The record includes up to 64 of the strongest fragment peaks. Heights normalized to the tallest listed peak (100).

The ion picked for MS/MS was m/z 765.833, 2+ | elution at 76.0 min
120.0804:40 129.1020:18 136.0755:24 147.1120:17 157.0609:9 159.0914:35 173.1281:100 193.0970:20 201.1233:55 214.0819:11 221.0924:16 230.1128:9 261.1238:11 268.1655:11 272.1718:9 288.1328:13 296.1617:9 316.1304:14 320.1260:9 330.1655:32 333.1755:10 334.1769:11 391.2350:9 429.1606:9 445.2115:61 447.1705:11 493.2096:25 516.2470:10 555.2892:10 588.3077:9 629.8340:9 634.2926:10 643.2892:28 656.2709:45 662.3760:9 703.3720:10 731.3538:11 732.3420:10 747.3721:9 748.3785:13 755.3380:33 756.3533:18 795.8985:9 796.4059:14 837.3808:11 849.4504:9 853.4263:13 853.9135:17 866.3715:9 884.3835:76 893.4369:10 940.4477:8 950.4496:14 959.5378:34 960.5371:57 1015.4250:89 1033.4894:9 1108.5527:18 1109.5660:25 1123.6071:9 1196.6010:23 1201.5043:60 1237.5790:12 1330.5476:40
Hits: {"SIEWMEVYC(+57.02)GEK": "99%"}
Molecular formula: C67H99N15O22S2
Calculated mass: 1529.6531 Da
Intensity explained: 52%
Cleavages seen: 9 of 11
Observed mass: 1529.651 Da
Order not shown by the fragments: S1-I2, G10-E11
Peak assignments: 129.1020 is y1-H2O, 136.0755 is Y immonium, 147.1120 is y1, 159.0914 is W immonium, 173.1281 is a2, 201.1233 is b2, 288.1328 is int(EW-CO), 316.1304 is int(EW), 330.1655 is b3, 333.1755 is y3, 429.1606 is int(EWM-H2O), 447.1705 is int(EWM), 493.2096 is y4, 516.2470 is b4, 656.2709 is y5, 755.3380 is y6, 866.3715 is y7-H2O, 884.3835 is y7, 1015.4250 is y8, 1201.5043 is y9, 1330.5476 is y10

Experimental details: The sample was digested using trypsin. Note that the data were acquired on LTQ Orbitrap with HCD fragmentation.